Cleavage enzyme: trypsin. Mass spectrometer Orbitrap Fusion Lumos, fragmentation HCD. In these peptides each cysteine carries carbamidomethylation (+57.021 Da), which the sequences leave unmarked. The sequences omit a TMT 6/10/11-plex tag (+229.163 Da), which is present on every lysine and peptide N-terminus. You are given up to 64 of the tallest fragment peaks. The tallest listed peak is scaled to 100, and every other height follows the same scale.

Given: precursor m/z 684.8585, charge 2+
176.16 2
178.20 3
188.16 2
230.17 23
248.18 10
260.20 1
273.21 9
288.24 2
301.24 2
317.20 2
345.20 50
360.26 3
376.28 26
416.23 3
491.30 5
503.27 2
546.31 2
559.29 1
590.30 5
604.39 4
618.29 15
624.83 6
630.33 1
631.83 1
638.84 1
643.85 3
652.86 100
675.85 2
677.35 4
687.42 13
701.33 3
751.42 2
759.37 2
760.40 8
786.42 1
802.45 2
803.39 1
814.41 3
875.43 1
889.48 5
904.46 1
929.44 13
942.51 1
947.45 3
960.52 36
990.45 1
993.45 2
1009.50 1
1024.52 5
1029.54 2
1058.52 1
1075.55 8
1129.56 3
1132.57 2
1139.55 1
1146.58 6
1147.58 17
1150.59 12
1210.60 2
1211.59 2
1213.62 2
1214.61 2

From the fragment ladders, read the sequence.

The precursor is at m/z 684.8585, its charge is 2+, and its neutral mass is 1367.702 Da.

Here is the y series, read from the C-terminus and starting from water plus a proton (19.018):
y1 376.28: +357.26 = K(+229.16)
y2 491.30: +115.02 = D
y3 604.39: +113.09 = L/I
y4 751.42: +147.03 = M(+15.99)
y 1024.52: +273.10 = a gap, perhaps C(+57.02) + L/I, or S + W
What remains between the final y ion and the whole peptide (MH+)? 344.19 = maybe D, after taking off the terminal +229.16

b series read N-terminus first; origin at a proton (1.007):
b1 345.20: +344.19 = maybe D, after taking off the terminal +229.16
b2 416.23: +71.03 = A
b3 503.27: +87.04 = S
b4 618.29: +115.02 = D
b 993.45: +375.16 = unidentified residues
MH+ less water exceeds the last b ion by 357.25, corresponding to K(+229.16)

The steps fix [344.19]ASDM[Oxidation]LDK, where a mass stands for residues that they leave open. I and L are not distinguished.

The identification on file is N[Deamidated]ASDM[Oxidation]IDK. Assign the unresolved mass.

Gap 344.19 -> [TMT6plex]-N[Deamidated] (344.190)
Calculated mass 1367.701 Da; observed 1367.702 Da.

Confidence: 99%
Fragment matches:
376.28  y1
491.30  y2
604.39  y3
751.42  y4
1024.52  y7
345.20  b1
416.23  b2
503.27  b3
618.29  b4
993.45  b7
687.42  y4-CH4SO
802.45  y5-CH4SO
889.48  y6-CH4SO
960.52  y7-CH4SO
701.33  b5-CH4SO
814.41  b6-CH4SO
929.44  b7-CH4SO
317.20  a1
590.30  a4
652.86  prec-CH4SO²⁺
675.85  prec-H2O²⁺
230.17  cleaved tag